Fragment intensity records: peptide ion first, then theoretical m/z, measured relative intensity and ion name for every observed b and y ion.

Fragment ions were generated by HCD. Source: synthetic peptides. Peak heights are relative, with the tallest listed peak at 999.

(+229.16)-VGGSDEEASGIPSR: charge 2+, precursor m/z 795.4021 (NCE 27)
175.119 [230][y_1] 329.239 [869][b_1] 359.204 [589][y_3]
386.260 [170][b_2] 443.282 [80][b_3] 529.309 [80][y_5]
616.341 [90][y_6] 645.341 [999][b_5] 687.378 [519][y_7]
774.383 [500][b_6] 816.421 [280][y_8] 903.426 [460][b_7]
945.464 [679][y_9] 974.463 [90][b_8] 1060.491 [60][y_10]
1061.495 [70][b_9] 1118.516 [180][b_10] 1204.544 [130][y_12]
1231.600 [509][b_11] 1261.566 [470][y_13]

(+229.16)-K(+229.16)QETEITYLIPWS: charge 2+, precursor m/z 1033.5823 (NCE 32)
292.129 [130][y_2] 389.182 [500][y_3] 502.266 [30][y_4]
587.428 [30][b_1] 594.355 [190][b_6++] 644.879 [719][b_7++]
715.487 [20][b_2] 726.411 [999][b_8++] 782.953 [729][b_9++]
839.495 [80][b_10++] 844.529 [20][b_3] 945.577 [10][b_4]
1074.620 [50][b_5] 1187.704 [50][b_6] 1288.751 [40][b_7]
1451.815 [60][b_8] 1564.899 [110][b_9] 1677.983 [60][b_10]

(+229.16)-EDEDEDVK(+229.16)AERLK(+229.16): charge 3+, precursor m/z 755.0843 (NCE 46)
323.234 [70][y_3++] 359.213 [300][b_1] 376.276 [999][y_1]
474.240 [739][b_2] 489.360 [290][y_2] 603.282 [180][b_3]
645.461 [150][y_3] 651.437 [360][y_7++] 718.309 [689][b_4]
773.472 [150][y_9++] 774.503 [90][y_4] 845.541 [100][y_5]
847.352 [180][b_5] 962.379 [440][b_6] 1061.447 [110][b_7]

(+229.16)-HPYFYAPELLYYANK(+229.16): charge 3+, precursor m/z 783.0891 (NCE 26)
362.713 [50][y_4++] 367.229 [60][b_1] 376.276 [180][y_1]
387.710 [50][b_4++] 444.245 [40][y_5++] 469.242 [120][b_5++]
490.319 [420][y_2] 504.761 [190][b_6++] 553.287 [30][b_7++]
561.356 [639][y_3] 617.808 [749][b_8++] 627.345 [30][b_3]
670.377 [80][y_9++] 674.350 [999][b_9++] 705.895 [20][y_10++]
724.419 [659][y_4] 730.892 [529][b_10++] 774.414 [120][b_4]
812.424 [190][b_11++] 887.482 [460][y_5] 893.956 [40][b_12++]
937.477 [110][b_5] 1000.567 [110][y_6] 1008.514 [390][b_6]
1113.651 [30][y_7] 1234.609 [50][b_8] 1339.746 [50][y_9]
1347.693 [30][b_9] 1460.778 [30][b_10]

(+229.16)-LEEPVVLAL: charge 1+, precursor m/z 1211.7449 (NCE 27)
343.254 [90][b_1] 472.297 [220][b_2] 601.339 [849][b_3]
611.413 [110][y_6] 698.392 [80][b_4] 740.455 [20][y_7]
797.461 [519][b_5] 869.498 [10][y_8] 896.529 [999][b_6]
1009.613 [949][b_7] 1080.650 [709][b_8]

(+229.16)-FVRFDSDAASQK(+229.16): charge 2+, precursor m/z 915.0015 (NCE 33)
376.276 [440][y_1] 377.239 [80][b_1] 476.307 [70][b_2]
504.334 [140][y_2] 591.366 [210][y_3] 632.408 [120][b_3]
662.403 [110][y_4] 726.886 [70][y_11++] 727.367 [60][b_11++]
733.441 [999][y_5] 848.468 [60][y_6] 894.503 [929][b_5]
935.500 [649][y_7] 981.536 [30][b_6] 1050.526 [50][y_8]
1096.562 [819][b_7] 1167.600 [50][b_8] 1197.595 [110][y_9]
1238.637 [60][b_9] 1325.669 [30][b_10] 1452.764 [30][y_11]
1453.727 [90][b_11]

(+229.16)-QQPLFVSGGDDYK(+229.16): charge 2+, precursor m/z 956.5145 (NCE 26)
358.229 [320][b_1] 376.276 [100][y_1] 486.287 [879][b_2]
539.339 [999][y_2] 654.366 [410][y_3] 696.424 [90][b_4]
777.904 [90][y_12++] 843.493 [300][b_5] 883.436 [170][y_6]
942.561 [370][b_6] 970.468 [549][y_7] 1029.593 [90][b_7]
1069.536 [300][y_8] 1216.605 [220][y_9] 1258.663 [350][b_10]
1373.690 [779][b_11] 1426.742 [799][y_11] 1536.753 [70][b_12]
1554.800 [170][y_12]

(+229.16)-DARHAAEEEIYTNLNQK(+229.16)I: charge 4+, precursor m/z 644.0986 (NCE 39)
132.102 [10][y_1] 345.197 [80][b_1] 390.719 [20][b_5++]
413.537 [10][b_9+++] 426.238 [20][b_6++] 489.360 [200][y_2]
490.759 [70][b_7++] 530.322 [10][y_7++] 555.281 [160][b_8++]
614.978 [20][b_14+++] 617.418 [100][y_3] 619.802 [999][b_9++]
676.344 [440][b_10++] 731.461 [130][y_4] 757.875 [150][b_11++]
808.399 [40][b_12++] 844.545 [20][y_5] 865.421 [90][b_13++]
1238.596 [40][b_9] 1351.680 [10][b_10]

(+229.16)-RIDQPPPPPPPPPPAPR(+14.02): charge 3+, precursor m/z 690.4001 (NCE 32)
189.135 [40][y_1] 286.187 [20][y_2] 307.695 [60][b_3++]
324.695 [50][y_6++] 371.724 [60][b_4++] 373.221 [100][y_7++]
386.271 [10][b_1] 420.250 [310][b_5++] 421.748 [150][y_8++]
454.277 [20][y_4] 468.777 [859][b_6++] 470.274 [200][y_9++]
517.303 [999][b_7++] 518.801 [170][y_10++] 551.330 [40][y_5]
565.830 [769][b_8++] 567.327 [160][y_11++] 614.356 [310][b_9++]
615.853 [90][y_12++] 648.383 [120][y_6] 662.882 [60][b_10++]
664.380 [60][y_13++] 711.409 [20][b_11++] 728.409 [20][y_14++]
742.441 [110][b_4] 745.436 [280][y_7] 839.494 [40][b_5]
842.488 [360][y_8] 892.506 [20][b_15++] 936.546 [50][b_6]
939.541 [370][y_9] 1033.599 [60][b_7] 1036.594 [190][y_10]
1130.652 [40][b_8] 1133.647 [70][y_11] 1227.705 [10][b_9]
1230.699 [10][y_12]

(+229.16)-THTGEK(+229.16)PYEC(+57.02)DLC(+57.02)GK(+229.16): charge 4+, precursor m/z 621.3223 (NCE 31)
188.642 [10][y_1++] 217.152 [20][y_2++] 234.642 [80][b_2++]
285.166 [80][b_3++] 297.168 [110][y_3++] 313.677 [80][b_4++]
331.218 [140][b_1] 371.554 [230][b_6+++] 376.276 [250][y_1]
378.198 [110][b_5++] 403.905 [80][b_7+++] 433.297 [999][y_2]
458.259 [70][b_8+++] 468.277 [190][b_2] 501.273 [70][b_9+++]
554.617 [10][b_10+++] 556.827 [859][b_6++] 569.324 [40][b_3]
592.959 [70][b_11+++] 593.328 [859][y_3] 605.353 [20][b_7++]
626.346 [30][b_4]

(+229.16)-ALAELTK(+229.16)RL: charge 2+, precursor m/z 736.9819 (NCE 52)
288.203 [70][y_2] 301.207 [999][b_1] 414.291 [470][b_2]
485.328 [400][b_3] 614.371 [539][b_4] 645.461 [40][y_3]
727.455 [130][b_5] 746.509 [70][y_4] 828.503 [50][b_6]
859.593 [30][y_5] 1059.672 [40][y_7]